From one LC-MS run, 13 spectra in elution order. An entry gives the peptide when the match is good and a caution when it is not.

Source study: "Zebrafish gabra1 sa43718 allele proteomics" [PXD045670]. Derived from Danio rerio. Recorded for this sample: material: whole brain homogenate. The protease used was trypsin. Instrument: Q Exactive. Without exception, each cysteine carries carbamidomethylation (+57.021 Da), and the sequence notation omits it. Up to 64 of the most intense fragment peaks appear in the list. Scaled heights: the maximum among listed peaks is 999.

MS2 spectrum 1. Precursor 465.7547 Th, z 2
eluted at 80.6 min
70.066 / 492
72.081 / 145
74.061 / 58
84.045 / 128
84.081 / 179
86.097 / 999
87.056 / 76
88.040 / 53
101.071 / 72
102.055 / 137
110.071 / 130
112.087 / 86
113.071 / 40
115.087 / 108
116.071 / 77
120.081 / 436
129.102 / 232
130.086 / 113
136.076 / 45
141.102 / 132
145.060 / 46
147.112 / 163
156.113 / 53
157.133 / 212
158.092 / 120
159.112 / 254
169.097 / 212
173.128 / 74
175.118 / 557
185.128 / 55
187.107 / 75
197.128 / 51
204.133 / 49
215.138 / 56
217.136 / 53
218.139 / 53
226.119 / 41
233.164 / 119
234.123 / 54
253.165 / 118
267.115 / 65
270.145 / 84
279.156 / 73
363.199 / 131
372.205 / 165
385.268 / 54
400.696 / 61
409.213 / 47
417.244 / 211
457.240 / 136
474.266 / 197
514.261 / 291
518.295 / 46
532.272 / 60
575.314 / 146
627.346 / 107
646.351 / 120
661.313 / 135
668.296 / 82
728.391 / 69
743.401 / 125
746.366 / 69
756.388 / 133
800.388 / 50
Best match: LREDLER (probable)
What each peak is:
86.097: imm L/I
175.118: y(1)
514.261: b(4)
417.244: y(3)
102.055: imm E
457.240: parent-NH3++
661.313: y(5)
756.388: b(6)
84.045: imm E-H2O
158.092: y(1)-NH3
253.165: b(2)-NH3
627.346: b(5)
112.087: imm R-NH3
728.391: a(6)
400.696: y(6)-NH3++
532.272: y(4)
88.040: imm D
800.388: y(6)-NH3
409.213: y(6)++

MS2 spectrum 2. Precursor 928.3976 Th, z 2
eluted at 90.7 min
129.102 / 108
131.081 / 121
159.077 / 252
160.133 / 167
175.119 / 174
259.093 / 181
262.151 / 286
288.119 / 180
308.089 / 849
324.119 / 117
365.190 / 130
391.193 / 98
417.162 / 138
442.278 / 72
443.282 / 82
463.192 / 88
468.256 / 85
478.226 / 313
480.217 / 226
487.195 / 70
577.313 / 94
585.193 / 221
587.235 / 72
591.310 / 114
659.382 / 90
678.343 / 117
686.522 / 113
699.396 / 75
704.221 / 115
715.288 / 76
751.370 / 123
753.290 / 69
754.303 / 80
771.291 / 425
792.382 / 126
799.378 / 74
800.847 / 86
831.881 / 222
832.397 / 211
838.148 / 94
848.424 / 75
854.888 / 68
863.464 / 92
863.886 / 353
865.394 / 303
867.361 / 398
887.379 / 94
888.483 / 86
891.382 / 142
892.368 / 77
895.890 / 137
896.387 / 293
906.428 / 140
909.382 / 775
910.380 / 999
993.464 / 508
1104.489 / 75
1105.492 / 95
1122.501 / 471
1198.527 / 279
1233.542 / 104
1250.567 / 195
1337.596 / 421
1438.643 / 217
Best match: SAEETSQESNNSLSESR selected as M+1 (probable)
What each peak is:
993.464: y(9)
1122.501: y(10)
1337.596: y(12)
478.226: y(4)
262.151: y(2)
159.077: b(2)
1438.643: y(13)
1250.567: y(11)
288.119: b(3)
175.119: y(1)
906.428: y(8)
417.162: b(4)
792.382: y(7)
131.081: a(2)
678.343: y(6)
591.310: y(5)
1233.542: y(11)-NH3
391.193: y(3)
1105.492: y(10)-H2O isotope
715.288: b(7)-H2O
1104.489: y(10)-H2O
587.235: b(6)-H2O

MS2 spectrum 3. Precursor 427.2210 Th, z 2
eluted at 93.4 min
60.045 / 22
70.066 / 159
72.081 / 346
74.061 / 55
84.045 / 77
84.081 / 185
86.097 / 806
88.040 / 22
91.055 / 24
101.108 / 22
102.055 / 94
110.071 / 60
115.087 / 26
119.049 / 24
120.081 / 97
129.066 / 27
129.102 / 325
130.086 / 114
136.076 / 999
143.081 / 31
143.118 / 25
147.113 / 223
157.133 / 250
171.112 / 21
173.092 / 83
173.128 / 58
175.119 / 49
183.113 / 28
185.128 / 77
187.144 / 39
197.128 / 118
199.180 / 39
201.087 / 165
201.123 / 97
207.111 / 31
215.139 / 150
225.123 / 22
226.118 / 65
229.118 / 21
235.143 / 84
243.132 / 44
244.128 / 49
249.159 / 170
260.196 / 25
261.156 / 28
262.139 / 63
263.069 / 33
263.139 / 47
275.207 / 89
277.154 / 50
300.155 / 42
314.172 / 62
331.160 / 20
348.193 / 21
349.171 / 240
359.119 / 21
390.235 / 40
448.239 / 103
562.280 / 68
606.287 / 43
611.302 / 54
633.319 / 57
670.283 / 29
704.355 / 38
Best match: ELYVSDK (secure)
What each peak is:
136.076: imm Y
86.097: imm L/I
72.081: imm V
129.102: y(1)-H2O
349.171: y(3)
147.113: y(1)
84.081: imm K-NH3
249.159: int(LY-CO)
215.139: a(2)
130.086: y(1)-NH3
448.239: y(4)
102.055: a(1)
235.143: int(YV-CO)
84.045: imm E-H2O
262.139: y(2)
611.302: y(5)
277.154: int(LY)
244.128: y(2)-H2O
263.139: int(YV)
243.132: b(2)
60.045: imm S
225.123: b(2)-H2O
101.108: imm K
88.040: imm D
331.160: y(3)-H2O

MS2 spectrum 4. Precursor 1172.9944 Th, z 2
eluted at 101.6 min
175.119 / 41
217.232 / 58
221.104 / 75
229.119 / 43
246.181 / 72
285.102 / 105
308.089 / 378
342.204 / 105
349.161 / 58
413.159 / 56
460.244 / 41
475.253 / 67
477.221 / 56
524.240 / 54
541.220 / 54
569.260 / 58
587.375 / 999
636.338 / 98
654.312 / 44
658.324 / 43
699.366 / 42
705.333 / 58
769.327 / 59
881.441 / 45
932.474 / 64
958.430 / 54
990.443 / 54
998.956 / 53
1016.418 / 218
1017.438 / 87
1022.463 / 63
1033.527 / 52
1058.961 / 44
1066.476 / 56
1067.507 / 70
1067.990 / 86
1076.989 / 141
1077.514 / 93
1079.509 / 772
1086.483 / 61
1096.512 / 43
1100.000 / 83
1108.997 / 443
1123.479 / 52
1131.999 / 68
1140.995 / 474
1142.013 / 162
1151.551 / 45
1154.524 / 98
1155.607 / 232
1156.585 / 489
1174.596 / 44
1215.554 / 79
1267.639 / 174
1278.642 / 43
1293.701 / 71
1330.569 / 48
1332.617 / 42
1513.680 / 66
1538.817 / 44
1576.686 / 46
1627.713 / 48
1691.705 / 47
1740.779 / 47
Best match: no confident match

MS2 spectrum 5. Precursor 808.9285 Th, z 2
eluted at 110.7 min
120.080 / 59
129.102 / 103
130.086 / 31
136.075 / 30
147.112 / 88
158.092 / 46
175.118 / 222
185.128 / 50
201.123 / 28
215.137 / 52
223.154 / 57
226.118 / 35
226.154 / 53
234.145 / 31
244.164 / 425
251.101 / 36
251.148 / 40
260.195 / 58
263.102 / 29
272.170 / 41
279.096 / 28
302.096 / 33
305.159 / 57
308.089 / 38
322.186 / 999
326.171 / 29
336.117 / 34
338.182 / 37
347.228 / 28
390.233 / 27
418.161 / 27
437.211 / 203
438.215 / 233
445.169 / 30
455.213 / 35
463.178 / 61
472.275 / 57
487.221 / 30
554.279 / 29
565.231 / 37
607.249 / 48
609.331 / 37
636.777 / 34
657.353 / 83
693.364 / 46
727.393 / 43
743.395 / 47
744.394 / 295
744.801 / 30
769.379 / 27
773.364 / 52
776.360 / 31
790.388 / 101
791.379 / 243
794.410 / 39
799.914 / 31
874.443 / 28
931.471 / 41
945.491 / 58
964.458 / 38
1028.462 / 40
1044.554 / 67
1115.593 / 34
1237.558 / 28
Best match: ELETVVAHQHPDLK selected as M+1 (probable)
What each peak is:
129.102: y(1)-H2O
147.112: y(1)
1044.554: y(9)
945.491: y(8)
260.195: y(2)
472.275: y(4)
215.137: a(2)
609.331: y(5)
455.213: b(4)-H2O
799.914: parent-NH3++
130.086: y(1)-NH3
554.279: b(5)-H2O
874.443: y(7)

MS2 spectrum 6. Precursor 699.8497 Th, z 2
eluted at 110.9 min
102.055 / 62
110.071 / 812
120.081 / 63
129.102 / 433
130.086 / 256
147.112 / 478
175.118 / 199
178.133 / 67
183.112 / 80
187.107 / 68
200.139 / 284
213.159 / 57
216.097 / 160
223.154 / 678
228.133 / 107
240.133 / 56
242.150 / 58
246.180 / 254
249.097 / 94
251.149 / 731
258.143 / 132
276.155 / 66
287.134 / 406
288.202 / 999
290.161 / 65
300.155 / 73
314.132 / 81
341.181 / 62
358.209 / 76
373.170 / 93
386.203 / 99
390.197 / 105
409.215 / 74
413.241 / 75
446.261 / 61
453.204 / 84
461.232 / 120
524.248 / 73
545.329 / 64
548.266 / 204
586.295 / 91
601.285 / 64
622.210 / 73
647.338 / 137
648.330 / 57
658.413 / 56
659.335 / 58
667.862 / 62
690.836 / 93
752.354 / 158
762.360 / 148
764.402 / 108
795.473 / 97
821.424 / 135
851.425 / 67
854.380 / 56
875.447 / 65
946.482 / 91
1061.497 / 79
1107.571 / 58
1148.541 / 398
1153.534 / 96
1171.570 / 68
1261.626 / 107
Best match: HLSDAIDVSANEK (secure)
What each peak is:
110.071: imm H
251.149: b(2)
223.154: a(2)
147.112: y(1)
129.102: y(1)-H2O
1148.541: y(11)
130.086: y(1)-NH3
548.266: y(5)
752.354: b(7)
762.360: y(7)
647.338: y(6)
258.143: y(2)-H2O
461.232: y(4)
1261.626: y(12)
390.197: y(3)
373.170: y(3)-NH3
690.836: parent-H2O++
946.482: y(9)
453.204: b(4)
1061.497: y(10)
524.248: b(5)
300.155: int(DAI)
187.107: int(VS)
851.425: b(8)
276.155: y(2)
875.447: y(8)
102.055: imm E

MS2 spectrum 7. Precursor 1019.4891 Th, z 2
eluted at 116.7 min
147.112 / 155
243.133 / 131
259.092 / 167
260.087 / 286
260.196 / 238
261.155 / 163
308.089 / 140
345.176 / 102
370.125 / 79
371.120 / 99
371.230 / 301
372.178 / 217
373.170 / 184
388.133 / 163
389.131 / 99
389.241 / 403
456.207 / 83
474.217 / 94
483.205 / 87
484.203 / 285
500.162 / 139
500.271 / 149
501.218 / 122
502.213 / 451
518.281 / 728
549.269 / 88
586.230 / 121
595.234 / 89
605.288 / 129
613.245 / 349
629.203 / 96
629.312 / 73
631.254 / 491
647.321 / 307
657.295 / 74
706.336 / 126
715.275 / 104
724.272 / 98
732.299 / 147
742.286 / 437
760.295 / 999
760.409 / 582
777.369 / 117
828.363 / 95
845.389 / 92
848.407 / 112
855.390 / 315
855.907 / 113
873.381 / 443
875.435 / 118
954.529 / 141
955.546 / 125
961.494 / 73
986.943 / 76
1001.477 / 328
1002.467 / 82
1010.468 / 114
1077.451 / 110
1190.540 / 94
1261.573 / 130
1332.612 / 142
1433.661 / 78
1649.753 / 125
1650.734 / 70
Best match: GVGDGRDQYELAATSEQGGK (probable)
What each peak is:
261.155: y(3)
147.112: y(1)
1332.612: b(13)
1261.573: b(12)
605.288: y(6)
706.336: y(7)
1649.753: b(16)
777.369: y(8)
1010.468: parent-H2O++
848.407: y(9)
1077.451: b(10)
1190.540: b(11)
1433.661: b(14)
657.295: b(7)
961.494: y(10)

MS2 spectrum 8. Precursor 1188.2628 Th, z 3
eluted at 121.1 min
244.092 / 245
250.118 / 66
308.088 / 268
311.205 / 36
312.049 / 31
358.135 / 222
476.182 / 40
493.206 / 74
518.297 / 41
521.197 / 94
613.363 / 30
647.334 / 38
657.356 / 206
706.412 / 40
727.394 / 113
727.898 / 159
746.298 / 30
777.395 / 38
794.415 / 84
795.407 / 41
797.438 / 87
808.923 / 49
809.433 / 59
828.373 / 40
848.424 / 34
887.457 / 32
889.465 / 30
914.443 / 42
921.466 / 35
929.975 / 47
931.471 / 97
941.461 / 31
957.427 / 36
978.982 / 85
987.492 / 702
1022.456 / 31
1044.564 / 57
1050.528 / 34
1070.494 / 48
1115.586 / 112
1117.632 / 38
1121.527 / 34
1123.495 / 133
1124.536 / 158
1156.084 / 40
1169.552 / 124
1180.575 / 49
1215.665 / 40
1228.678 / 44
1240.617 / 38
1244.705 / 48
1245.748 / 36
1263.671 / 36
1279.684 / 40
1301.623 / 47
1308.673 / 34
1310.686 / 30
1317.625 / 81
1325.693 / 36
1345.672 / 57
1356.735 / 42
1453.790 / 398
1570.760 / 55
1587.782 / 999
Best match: not identified

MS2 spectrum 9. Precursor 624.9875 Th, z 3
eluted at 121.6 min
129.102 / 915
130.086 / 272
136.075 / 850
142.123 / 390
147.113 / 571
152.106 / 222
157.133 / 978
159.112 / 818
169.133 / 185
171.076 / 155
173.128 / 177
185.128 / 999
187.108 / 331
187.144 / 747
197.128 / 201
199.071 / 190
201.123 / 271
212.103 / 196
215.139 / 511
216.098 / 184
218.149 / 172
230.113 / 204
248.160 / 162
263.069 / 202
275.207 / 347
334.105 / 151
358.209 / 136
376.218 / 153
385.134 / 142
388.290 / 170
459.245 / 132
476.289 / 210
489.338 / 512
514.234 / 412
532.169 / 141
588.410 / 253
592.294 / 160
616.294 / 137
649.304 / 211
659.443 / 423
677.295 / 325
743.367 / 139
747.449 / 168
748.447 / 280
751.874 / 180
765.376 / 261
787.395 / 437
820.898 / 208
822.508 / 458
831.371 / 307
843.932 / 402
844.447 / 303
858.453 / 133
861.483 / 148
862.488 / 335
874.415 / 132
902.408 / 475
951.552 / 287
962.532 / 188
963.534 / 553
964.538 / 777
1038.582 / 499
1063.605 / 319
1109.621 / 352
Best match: LTQSADM[+15.9949]ASEYAVTLKK selected as M+1 (secure)
What each peak is:
129.102: y(1)-H2O
136.075: imm Y
187.144: a(2)
147.113: y(1)
489.338: y(4)
215.139: b(2)
1038.582: y(9)
822.508: y(7)
659.443: y(6)
1109.621: y(10)
275.207: y(2)
951.552: y(8)
130.086: y(1)-NH3
765.376: y(14)++
588.410: y(5)
820.898: y(15)-NH3++
197.128: b(2)-H2O
388.290: y(3)
334.105: int(ADM[+15.9949])
616.294: b(6)

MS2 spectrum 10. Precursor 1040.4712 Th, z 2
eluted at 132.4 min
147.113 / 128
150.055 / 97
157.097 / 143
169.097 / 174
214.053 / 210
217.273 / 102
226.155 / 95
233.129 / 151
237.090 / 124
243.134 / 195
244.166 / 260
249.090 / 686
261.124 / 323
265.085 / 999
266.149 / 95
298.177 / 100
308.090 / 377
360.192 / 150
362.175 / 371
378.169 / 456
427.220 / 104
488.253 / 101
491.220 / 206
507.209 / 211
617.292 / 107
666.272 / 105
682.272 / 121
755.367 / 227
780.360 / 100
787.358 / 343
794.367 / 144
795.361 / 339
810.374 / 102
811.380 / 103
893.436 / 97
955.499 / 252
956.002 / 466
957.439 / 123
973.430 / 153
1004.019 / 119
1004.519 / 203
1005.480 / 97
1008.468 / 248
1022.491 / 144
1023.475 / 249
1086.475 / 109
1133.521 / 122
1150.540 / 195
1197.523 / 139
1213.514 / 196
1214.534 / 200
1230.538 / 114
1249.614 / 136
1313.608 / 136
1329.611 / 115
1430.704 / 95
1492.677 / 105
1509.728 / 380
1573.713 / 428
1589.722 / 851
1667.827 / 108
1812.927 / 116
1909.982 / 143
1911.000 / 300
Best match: TM[+31.9898]LEPYVQEYKDQM[+15.9949]EK (probable)
What each peak is:
265.085: b(2)
378.169: b(3)
1573.713: y(12)
1509.728: y(12)-CH4SO
787.358: y(12)++
1008.468: parent-CH4SO++
755.367: y(12)-CH4SO++
507.209: b(4)
1214.534: y(9)
1150.540: y(9)-CH4SO
360.192: int(PYV)
794.367: y(6)
1197.523: y(9)-NH3
1313.608: y(10)
147.113: y(1)
237.090: a(2)
957.439: y(7)
1086.475: y(8)
617.292: int(PYVQE)
666.272: y(5)
488.253: int(PYVQ)
780.360: int(PYVQEY)
893.436: y(7)-CH4SO

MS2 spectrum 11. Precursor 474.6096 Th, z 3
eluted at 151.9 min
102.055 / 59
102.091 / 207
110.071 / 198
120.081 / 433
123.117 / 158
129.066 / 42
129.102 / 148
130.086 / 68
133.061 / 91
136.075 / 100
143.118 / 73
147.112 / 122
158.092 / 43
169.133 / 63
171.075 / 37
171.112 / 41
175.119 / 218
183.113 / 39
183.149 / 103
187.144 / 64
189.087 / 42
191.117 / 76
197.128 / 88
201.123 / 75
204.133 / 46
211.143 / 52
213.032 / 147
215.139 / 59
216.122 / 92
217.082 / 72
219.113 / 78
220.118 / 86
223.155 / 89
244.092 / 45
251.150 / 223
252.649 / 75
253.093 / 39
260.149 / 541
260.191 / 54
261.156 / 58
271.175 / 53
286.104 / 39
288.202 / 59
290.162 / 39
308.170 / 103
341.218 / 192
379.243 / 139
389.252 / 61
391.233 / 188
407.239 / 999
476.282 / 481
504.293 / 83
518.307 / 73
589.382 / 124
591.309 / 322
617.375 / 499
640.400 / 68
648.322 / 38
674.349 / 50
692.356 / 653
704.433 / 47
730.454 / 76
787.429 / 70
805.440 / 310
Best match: HLGVPIITDSTLR (secure)
What each peak is:
407.239: b(4)
692.356: y(6)
617.375: b(6)
476.282: y(4)
591.309: y(5)
805.440: y(7)
251.150: b(2)
175.119: y(1)
110.071: imm H
379.243: a(4)
589.382: a(6)
308.170: b(3)
183.149: int(PI-CO)
223.155: a(2)
197.128: int(VP)
504.293: b(5)
730.454: b(7)
252.649: b(5)++
143.118: int(LG-CO)
217.082: int(TD)
787.429: y(7)-H2O
187.144: int(IT-CO)
169.133: int(VP-CO)
389.252: y(3)
288.202: y(2)
215.139: int(IT)
271.175: y(2)-NH3
211.143: int(PI)
674.349: y(6)-H2O
158.092: y(1)-NH3
189.087: int(ST)
171.112: int(LG)
290.162: b(3)-H2O
171.075: int(ST-H2O)

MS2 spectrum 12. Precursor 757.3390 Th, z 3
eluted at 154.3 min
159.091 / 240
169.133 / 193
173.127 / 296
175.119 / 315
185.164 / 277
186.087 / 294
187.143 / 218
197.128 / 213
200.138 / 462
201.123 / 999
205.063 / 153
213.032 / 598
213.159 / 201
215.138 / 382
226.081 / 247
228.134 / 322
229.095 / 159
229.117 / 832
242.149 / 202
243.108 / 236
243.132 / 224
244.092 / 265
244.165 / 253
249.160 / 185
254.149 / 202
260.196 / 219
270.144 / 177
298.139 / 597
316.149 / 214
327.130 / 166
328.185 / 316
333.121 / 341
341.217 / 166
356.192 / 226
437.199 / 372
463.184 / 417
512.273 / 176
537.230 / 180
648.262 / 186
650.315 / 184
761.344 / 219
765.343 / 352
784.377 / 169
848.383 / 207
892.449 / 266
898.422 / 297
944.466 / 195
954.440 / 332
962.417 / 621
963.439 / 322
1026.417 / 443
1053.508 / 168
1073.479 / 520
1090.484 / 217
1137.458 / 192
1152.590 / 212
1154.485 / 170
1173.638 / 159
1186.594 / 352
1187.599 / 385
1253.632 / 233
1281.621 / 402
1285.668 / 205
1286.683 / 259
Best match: DSIM[+15.9949]GQIQNLQNMDM[+31.9898]DQIK (outside chance) / DSIM[+15.9949]GQIQNLQNM[+31.9898]DMDQIK (outside chance)
The doubt is over which residue is modified.
What each peak is (top candidate):
298.139: b(3)-H2O
1026.417: y(8)
463.184: b(4)
260.196: y(2)
761.344: b(7)
316.149: b(3)
1137.458: y(9)-NH3
648.262: b(6)
1154.485: y(9)

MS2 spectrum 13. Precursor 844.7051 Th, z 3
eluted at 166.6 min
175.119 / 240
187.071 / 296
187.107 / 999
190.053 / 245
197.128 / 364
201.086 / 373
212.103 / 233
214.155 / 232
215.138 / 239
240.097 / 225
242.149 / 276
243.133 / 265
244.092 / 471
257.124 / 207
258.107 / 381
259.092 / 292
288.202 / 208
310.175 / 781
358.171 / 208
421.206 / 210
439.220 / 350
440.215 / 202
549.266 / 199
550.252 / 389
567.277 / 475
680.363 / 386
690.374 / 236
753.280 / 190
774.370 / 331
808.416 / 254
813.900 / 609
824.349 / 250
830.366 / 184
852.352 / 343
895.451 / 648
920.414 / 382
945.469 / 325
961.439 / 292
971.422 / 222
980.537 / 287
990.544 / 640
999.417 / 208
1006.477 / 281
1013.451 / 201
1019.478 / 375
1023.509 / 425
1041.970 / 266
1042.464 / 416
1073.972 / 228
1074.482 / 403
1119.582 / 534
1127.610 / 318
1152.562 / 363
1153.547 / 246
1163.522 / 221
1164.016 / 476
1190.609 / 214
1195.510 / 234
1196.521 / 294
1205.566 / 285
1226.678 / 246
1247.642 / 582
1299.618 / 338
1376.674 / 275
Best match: unassigned